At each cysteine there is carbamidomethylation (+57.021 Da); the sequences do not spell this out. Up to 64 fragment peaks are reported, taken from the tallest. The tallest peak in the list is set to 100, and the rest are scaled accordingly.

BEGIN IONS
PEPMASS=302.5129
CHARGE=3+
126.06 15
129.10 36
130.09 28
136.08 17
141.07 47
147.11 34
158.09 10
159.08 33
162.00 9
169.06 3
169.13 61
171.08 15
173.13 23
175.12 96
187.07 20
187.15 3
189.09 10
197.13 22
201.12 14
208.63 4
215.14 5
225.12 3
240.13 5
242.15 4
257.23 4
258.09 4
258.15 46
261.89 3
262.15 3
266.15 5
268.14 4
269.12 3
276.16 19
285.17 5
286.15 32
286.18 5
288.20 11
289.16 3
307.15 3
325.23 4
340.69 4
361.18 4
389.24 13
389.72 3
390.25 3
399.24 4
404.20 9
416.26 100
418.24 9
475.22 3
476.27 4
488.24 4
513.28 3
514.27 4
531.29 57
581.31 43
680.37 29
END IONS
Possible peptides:
* KPVYDKR, 90%
Calculated mass: 904.5131 Da
Precursor mass error: +4.2 ppm
Cleavages seen: 4 of 6
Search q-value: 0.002
Measured neutral mass: 904.517 Da
Order taken from the database: K1-P2, D5-K6
Peak identities:
175.12  y1
581.31  y4
680.37  y5
136.08  immonium Y
158.09  y1-NH3
418.24  y3
286.18  y2-NH3
340.69  y5^2
325.23  b3
475.22  internal PVYD

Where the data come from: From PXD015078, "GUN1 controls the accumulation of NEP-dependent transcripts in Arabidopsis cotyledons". Source species: Arabidopsis thaliana. Recorded for this sample: strain: Col-0; genotype: wild type; material: seedlings (cotyledons); treatment: lincomycin; time: 6 days after sowing; extract: soluble protein fraction. The proteins had been digested by trypsin. For these measurements the instrument was Q Exactive.